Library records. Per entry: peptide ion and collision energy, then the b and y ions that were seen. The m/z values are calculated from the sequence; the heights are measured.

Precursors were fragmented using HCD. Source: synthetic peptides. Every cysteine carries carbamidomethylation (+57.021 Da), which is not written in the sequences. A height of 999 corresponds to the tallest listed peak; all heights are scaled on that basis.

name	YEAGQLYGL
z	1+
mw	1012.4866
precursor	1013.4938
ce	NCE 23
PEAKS
293.113|70 "b2+"
352.187|50 "y3+"
364.150|70 "b3+"
421.172|40 "b4+"
465.271|70 "y4+"
549.230|400 "b5+"
593.329|60 "y5+"
650.351|100 "y6+"
662.314|999 "b6+"
721.388|260 "y7+"
825.378|919 "b7+"
850.430|20 "y8+"
882.399|250 "b8+"

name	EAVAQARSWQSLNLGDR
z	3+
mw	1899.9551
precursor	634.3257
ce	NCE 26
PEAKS
175.119|50 "y1+"
201.087|240 "b2+"
300.155|90 "b3+"
347.167|120 "y3+"
371.193|30 "b4+"
387.709|10 "y7++"
460.251|90 "y4+"
500.254|10 "b9++"
574.294|310 "y5+"
607.799|20 "b11++"
666.344|100 "y11++"
687.378|110 "y6+"
701.863|450 "y12++"
765.892|500 "y13++"
774.410|340 "y7+"
801.411|999 "y14++"
850.945|420 "y15++"
886.464|40 "y16++"
902.469|90 "y8+"
999.501|30 "b9+"

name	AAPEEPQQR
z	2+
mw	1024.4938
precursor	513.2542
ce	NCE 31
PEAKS
143.081|40 "b2+"
175.119|20 "y1+"
442.217|999 "y7++"
477.736|20 "y8++"
528.289|330 "y4+"
657.331|250 "y5+"
786.374|170 "y6+"
883.427|130 "y7+"

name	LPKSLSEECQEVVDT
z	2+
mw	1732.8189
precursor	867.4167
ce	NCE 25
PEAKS
120.066|50 "y1+"
211.144|40 "b2+"
235.092|240 "y2+"
334.161|170 "y3+"
339.239|90 "b3+"
426.271|50 "b4+"
433.229|60 "y4+"
522.755|10 "b9++"
539.355|110 "b5+"
562.272|30 "y5+"
586.784|100 "b10++"
626.387|70 "b6+"
651.306|859 "b11++"
690.330|20 "y6+"
700.840|999 "b12++"
750.374|440 "b13++"
755.430|90 "b7+"
807.888|529 "b14++"
810.875|50 "y14++"
850.361|20 "y7+"
884.472|90 "b8+"
1044.503|50 "b9+"
1172.562|70 "b10+"
1301.604|150 "b11+"
1400.673|260 "b12+"
1499.741|70 "b13+"

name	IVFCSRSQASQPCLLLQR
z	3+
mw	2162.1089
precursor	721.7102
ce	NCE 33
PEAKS
175.119|141 "y1+"
213.160|282 "b2+"
303.178|54 "y2+"
416.262|98 "y3+"
450.260|282 "y7++"
529.346|141 "y4+"
642.430|163 "y5+"
802.460|185 "y6+"
822.436|87 "y14++"
899.513|945 "y7+"
902.451|228 "y15++"
930.977|11 "b16++"
975.985|999 "y16++"
1025.520|195 "y17++"
1027.572|43 "y8+"
1049.520|43 "b9+"
1114.604|54 "y9+"
1136.552|65 "b10+"
1264.610|109 "b11+"

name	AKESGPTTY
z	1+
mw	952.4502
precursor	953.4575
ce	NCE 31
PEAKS
200.139|490 "b2+"
283.129|290 "y2+"
329.182|240 "b3+"
416.214|220 "b4+"
473.235|430 "b5+"
481.229|999 "y4+"
538.251|450 "y5+"
570.288|80 "b6+"
625.283|390 "y6+"
671.336|340 "b7+"
772.384|649 "b8+"
882.420|220 "y8+"

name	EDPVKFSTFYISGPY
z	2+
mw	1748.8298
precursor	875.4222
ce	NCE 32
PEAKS
182.081|20 "y1+"
245.077|20 "b2+"
279.134|999 "y2+"
336.155|250 "y3+"
342.130|30 "b3+"
423.187|110 "y4+"
441.198|30 "b4+"
536.271|30 "y5+"
569.293|10 "b5+"
699.335|20 "y6+"
716.361|30 "b6+"
803.393|20 "b7+"
1051.510|30 "b9+"
1214.573|30 "b10+"
1327.657|20 "b11+"
1471.710|10 "b13+"

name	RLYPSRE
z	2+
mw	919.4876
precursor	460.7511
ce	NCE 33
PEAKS
148.060|210 "y1+"
270.192|160 "b2+"
387.224|500 "b6++"
391.194|40 "y3+"
433.256|999 "b3+"
488.246|589 "y4+"
530.309|50 "b4+"
617.341|440 "b5+"
651.310|679 "y5+"
764.394|719 "y6+"